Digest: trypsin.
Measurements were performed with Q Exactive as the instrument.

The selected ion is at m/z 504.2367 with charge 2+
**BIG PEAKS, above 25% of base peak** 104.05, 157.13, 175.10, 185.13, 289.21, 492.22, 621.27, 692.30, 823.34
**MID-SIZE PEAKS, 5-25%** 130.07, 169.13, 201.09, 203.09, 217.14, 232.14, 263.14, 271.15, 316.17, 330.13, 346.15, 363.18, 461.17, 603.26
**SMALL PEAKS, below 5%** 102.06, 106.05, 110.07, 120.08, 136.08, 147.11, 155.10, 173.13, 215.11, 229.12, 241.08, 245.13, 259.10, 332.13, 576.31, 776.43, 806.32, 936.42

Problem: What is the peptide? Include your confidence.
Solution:
#1 ALMAEEMGR	0.99

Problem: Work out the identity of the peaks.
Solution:
102.06 → Imm-E
104.05 → Imm-M
157.13 → a2
185.13 → b2
203.09 → int. MA
215.11 → y2-NH3
217.14 → int. LM-CO
232.14 → y2
245.13 → int. LM
316.17 → b3
330.13 → int. AEE
332.13 → int. MAE
346.15 → y3-NH3
363.18 → y3
461.17 → int. MAEE
492.22 → y4
603.26 → y5-H2O
621.27 → y5
692.30 → y6
806.32 → y7-NH3
823.34 → y7
936.42 → y8

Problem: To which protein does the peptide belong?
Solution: Pro-glucagon (GCG, P68259), residues 156 to 164.